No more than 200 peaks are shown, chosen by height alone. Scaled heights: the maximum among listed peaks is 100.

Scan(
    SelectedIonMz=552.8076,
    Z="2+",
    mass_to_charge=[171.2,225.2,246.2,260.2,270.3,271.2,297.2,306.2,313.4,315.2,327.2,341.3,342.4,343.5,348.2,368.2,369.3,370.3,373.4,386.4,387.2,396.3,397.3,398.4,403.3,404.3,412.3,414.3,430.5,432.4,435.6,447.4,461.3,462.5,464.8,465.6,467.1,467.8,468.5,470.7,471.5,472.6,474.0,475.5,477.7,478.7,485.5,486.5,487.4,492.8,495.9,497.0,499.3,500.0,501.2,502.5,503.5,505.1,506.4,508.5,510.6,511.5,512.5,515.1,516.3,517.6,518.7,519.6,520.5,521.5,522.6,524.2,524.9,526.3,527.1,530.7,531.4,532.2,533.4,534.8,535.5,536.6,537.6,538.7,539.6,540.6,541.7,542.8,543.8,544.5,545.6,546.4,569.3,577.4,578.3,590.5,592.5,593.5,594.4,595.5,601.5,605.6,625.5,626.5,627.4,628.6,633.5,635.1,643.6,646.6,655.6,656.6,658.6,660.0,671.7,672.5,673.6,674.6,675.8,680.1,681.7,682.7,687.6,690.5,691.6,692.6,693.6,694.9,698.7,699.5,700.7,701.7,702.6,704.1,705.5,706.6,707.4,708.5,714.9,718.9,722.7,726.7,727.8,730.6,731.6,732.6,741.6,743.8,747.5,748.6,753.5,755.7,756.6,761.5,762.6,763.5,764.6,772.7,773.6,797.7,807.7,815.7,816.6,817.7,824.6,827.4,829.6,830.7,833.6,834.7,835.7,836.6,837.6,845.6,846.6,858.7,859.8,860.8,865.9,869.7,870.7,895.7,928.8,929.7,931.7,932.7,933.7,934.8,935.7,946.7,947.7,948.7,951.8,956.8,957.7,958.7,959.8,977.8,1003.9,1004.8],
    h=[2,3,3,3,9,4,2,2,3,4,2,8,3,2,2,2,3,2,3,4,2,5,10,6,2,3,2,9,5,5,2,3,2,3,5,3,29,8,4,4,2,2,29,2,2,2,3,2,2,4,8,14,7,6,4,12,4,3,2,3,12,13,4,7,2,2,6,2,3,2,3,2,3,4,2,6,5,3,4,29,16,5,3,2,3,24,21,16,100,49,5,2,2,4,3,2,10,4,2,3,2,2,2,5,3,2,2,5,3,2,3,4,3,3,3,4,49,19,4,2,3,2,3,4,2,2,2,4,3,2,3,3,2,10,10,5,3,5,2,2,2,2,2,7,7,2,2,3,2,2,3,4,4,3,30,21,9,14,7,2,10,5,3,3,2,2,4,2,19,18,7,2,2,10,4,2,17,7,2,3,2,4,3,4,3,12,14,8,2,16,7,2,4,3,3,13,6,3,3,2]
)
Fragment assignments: 543.8: prec-H2O++, 673.6: y5+, 474.0: y8++, 674.6: y5+ 13C, 859.8: y7+, 946.7: y8+, 772.7: y6+, 958.7: b9+, 510.6: y4+, 502.5: y9++, 397.3: y3+, 845.6: b8+, 947.7: y8+ 13C, 773.6: y6+ 13C, 860.8: y7+ 13C, 959.8: b9+ 13C, 708.5: b7+, 432.4: b5+, 690.5: b7-H2O+, 846.6: b8+ 13C, 595.5: b6+, 691.6: b7-H2O+ 13C
Leading candidate: TGSSVYLHIK
P(correct): 99%
Alternative assignments: none
Modified residues: none
Molecular formula: C50H81N13O15
Theoretical neutral mass: 1103.5975 Da
Precursor error: +2.8 ppm
Intensity explained: 28%
Bond coverage: 9 of 9
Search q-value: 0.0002
Observed mass: 1103.601 Da

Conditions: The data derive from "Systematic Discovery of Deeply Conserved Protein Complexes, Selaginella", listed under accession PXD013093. The sample is from Selaginella moellendorffii. Proteolytic enzyme: trypsin. Spectra from Orbitrap Fusion Lumos. MS2 resolution: low (0.5 m/z tolerance).